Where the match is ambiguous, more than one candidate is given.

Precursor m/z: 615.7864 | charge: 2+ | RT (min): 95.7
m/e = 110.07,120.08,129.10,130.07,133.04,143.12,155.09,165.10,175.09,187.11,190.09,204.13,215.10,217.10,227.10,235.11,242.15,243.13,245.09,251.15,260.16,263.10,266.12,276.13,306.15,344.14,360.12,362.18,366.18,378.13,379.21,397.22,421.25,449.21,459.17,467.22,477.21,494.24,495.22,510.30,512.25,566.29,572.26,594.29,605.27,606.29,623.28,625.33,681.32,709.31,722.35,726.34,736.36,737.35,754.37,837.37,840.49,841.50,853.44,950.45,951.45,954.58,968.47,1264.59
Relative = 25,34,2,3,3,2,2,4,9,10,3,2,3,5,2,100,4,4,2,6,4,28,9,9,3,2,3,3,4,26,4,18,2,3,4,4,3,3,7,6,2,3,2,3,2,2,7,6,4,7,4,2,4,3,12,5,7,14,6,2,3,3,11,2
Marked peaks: {"260.16": "y2 +QL", "397.22": "y3 +H", "510.30": "y4 +L", "625.33": "y5 +D", "754.37": "y6 +E", "853.44": "y7 +V", "968.47": "y8 +D", "263.10": "b2 +DF", "378.13": "b3 +D", "242.15": "y2-H2O", "243.13": "y2-NH3", "379.21": "y3-H2O", "736.36": "y6-H2O", "737.35": "y6-NH3", "950.45": "y8-H2O", "951.45": "y8-NH3", "245.09": "b2-H2O", "360.12": "b3-H2O", "477.21": "b8-H2O²⁺", "235.11": "a2", "187.11": "internal DV-CO", "215.10": "internal DV", "251.15": "internal LH", "266.12": "internal HQ", "344.14": "internal DVE", "366.18": "internal DLH", "459.17": "internal DVED", "494.24": "internal DLHQ", "495.22": "internal EDLH", "110.07": "imm. H", "120.08": "imm. F"}
Suggested sequence: DFDVEDLHQL 99%
Elemental formula: C54H79N13O20
Calculated monoisotopic mass: 1229.5564 Da
Precursor mass error: +1.5 ppm
Share of listed intensity explained: 73%
Backbone bonds with an ion: 7 of 9
Protein: Regulator of G-protein signaling 9-binding protein (RGS9BP, Q8MJG0)
Species: Bos taurus
Peptide ends: one end was not made by the enzyme
Residues the ladder does not order: D1-F2, Q9-L10

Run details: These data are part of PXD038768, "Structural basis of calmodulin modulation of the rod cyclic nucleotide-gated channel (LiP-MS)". The specimen is from Bos taurus. Conditions of this sample: material: rod outer segment membranes. The protease here was trypsin. The fragmentation method was HCD, and the measurements were made on Orbitrap Exploris 480.